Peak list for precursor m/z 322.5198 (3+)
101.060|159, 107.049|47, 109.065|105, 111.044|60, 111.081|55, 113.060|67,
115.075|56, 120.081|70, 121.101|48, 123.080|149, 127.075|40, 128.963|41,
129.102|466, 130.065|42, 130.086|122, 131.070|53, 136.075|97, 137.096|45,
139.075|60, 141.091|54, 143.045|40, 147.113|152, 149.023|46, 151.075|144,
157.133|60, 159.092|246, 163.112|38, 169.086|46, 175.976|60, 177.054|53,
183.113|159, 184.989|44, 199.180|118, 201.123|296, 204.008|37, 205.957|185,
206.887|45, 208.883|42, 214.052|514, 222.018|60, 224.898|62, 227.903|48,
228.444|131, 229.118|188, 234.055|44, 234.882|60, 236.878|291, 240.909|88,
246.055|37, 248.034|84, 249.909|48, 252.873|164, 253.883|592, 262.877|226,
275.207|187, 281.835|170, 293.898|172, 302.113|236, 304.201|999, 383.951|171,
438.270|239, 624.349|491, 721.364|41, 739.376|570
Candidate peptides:
- ILDWYKK (firm, 99%)
Theoretical neutral mass: 964.5382 Da
Error: -0.7 ppm
Matched intensity: 29%
Bond coverage: 5 of 6
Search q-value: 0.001
Protein match: Transaldolase (tal, P72797)
Position in protein: 186-192
Neutral mass: 964.538 Da
Order taken from the database: none
Explained peaks:
y1 147.113
y2 275.207
y3 438.270
y4 624.349
y5 739.376
y1-H2O 129.102
y1-NH3 130.086
y5-H2O 721.364
a2 199.180
immonium Y 136.075
immonium W 159.092

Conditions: Material from Synechocystis sp. PCC 6803 was analysed. The sample: strain: PCC 6803 wild type; material: cells; genotype: wild type carrying rhamnose-inducible FLAG-tagged protein plasmid; medium: CD medium, high-density cultivation; time: 24 h after rhamnose induction; extract: anti-FLAG co-immunoprecipitation eluate. Cleaved with trypsin. Note that the instrument was Q Exactive HF. These are deconvoluted peaks, so an ion of higher charge, the precursor included, can appear at its 1+ m/z.